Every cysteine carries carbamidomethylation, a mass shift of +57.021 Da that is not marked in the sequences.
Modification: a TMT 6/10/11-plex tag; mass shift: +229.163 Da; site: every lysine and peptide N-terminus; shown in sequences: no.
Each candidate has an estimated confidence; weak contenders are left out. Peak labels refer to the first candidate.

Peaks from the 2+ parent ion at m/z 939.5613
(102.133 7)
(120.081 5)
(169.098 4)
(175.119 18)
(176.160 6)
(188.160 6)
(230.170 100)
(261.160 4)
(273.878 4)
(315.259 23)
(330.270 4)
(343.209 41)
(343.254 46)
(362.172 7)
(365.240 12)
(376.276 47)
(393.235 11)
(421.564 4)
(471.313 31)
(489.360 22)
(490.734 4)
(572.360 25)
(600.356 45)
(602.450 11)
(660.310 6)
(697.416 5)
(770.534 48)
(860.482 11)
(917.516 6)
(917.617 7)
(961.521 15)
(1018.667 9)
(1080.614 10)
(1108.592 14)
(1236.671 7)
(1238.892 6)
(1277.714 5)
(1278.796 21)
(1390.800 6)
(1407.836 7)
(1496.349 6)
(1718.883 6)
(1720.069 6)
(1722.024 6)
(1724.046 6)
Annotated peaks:
| m/z | ion |
|---|---|
| 376.28 | y(1) |
| 489.36 | y(2) |
| 602.45 | y(3) |
| 770.53 | y(5) |
| 917.62 | y(6) |
| 1018.67 | y(7) |
| 343.25 | b(1) |
| 471.31 | b(2) |
| 600.36 | b(3) |
| 697.42 | b(4) |
| 860.48 | b(5) |
| 961.52 | b(6) |
| 1108.59 | b(7) |
| 1390.80 | y(10)-NH3 |
| 315.26 | a(1) |
| 572.36 | a(3) |
| 169.10 | int. PA |
| 362.17 | int. PYT |
| 120.08 | imm F |
| 230.17 | tag ion |
ID: IQEPYTFPAILK (confidence 0.99)
Modifications: only the fixed ones | Elemental formula: C85[13C]8H146N16[15N]2O22 | Monoisotopic mass: 1877.1068 Da | Precursor error: +0.7 ppm | Explained intensity: 69% | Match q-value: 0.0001 | Precursor neutral mass: 1877.108 Da | Order not shown by the fragments: P8-A9

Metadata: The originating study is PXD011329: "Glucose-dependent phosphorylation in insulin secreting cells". The biological source of the sample is Rattus norvegicus. The sample: strain: INS-1E; material: cell lysate; medium: Krebs-Ringer bicarbonate HEPES buffer; multiplexed conditions: high glucose 16.7 mM and low glucose 2.5 mM at 5, 30 and 60 min. Digested with trypsin. The data come from LTQ Orbitrap Elite.